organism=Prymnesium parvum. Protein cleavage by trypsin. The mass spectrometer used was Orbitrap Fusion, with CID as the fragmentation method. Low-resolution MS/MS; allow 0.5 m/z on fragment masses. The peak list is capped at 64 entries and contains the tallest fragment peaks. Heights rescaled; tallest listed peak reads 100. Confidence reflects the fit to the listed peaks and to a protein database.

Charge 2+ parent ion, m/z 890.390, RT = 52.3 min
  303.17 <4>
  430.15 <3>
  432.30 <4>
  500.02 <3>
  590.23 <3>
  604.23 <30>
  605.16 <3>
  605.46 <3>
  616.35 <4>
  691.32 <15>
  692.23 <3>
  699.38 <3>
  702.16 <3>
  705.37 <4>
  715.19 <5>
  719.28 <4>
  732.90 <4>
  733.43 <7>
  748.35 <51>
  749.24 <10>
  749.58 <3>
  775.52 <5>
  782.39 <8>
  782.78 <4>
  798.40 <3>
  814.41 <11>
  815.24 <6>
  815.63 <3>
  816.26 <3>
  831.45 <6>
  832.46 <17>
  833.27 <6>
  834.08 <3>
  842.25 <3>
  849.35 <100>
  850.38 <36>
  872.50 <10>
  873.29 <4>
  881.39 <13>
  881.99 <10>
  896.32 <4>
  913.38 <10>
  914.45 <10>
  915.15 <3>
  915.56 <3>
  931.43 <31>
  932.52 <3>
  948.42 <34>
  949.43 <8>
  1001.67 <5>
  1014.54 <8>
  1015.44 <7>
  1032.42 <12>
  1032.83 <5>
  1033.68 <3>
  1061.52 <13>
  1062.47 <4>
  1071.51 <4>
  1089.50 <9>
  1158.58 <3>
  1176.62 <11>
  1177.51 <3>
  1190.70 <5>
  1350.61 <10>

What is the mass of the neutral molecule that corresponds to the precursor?
Neutral mass: 1778.765 Da; formula: (m/z − 1.00728) × 2.

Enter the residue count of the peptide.
Peptide length = 16 residues.

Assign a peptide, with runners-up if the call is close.
SEVNC(+57.02)ELVTGSGDEQR (confidence 99%)

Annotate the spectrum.
303.17 y2+, 432.30 y3+, 604.23 y5+, 691.32 y6+, 748.35 y7+, 849.35 y8+, 948.42 y9+, 1061.52 y10+, 1190.70 y11+, 1350.61 y12+, 732.90 y13++, 782.39 y14++, 430.15 b4+, 590.23 b5+, 719.28 b6+, 832.46 b7+, 931.43 b8+, 1032.42 b9+, 1089.50 b10+, 1176.62 b11+, 831.45 y8-H2O+, 702.16 b6-NH3+, 814.41 b7-H2O+, 913.38 b8-H2O+, 1014.54 b9-H2O+, 1071.51 b10-H2O+, 1158.58 b11-H2O+, 881.39 parent-H2O++, 605.16 y5+ isotope, 692.23 y6+ isotope, 749.24 y7+ isotope, 833.27 b7+ isotope, 850.38 y8+ isotope, 932.52 b8+ isotope, 949.43 y9+ isotope, 1062.47 y10+ isotope, 1177.51 b11+ isotope

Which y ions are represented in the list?
y2, y3, y5, y6, y7, y8, y9, y10, y11, y12, y13 and y14.

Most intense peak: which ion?
m/z 849.35 is y8+: the last 8 residues (TGSGDEQR), charge 1+.

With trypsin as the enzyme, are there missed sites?
Missed cleavages: none.

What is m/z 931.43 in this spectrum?
mz=931.43; ion=b8+; description=the first 8 residues (SEVNCELV), charge 1+